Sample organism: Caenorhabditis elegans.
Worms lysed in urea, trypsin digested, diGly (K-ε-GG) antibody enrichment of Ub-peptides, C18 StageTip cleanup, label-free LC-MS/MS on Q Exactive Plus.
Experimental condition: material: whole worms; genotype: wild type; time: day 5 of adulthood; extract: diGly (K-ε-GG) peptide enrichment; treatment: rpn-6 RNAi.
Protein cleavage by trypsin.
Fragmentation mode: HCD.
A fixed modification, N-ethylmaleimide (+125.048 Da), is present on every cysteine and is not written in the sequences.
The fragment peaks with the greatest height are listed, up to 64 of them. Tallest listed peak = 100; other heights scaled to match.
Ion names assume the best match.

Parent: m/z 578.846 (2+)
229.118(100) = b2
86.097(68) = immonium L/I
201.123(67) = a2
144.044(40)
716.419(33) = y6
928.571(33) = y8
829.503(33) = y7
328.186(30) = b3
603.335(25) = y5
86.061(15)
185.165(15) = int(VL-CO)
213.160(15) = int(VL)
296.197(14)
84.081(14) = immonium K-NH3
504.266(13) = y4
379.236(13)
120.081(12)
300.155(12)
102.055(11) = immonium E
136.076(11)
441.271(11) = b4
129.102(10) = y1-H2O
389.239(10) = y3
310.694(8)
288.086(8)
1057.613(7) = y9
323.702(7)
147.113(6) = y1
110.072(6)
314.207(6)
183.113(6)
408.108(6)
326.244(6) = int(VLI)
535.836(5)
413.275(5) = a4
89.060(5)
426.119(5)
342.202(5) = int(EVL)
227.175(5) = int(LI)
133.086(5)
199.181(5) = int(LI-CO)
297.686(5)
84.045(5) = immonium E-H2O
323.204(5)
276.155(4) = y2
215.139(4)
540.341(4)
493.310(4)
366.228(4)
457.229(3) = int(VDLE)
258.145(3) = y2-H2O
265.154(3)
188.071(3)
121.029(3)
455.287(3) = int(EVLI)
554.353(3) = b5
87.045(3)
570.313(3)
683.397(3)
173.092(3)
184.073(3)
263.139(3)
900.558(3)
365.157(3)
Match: VEVLIVDLEK (99%)
Calculated monoisotopic mass: 1155.6751 Da
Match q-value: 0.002
From protein: Paramyosin (unc-15, P10567)
Residues: 352-361
Measured neutral mass: 1155.677 Da
Specificity: one end was not made by the enzyme
Stretches of unproven order: none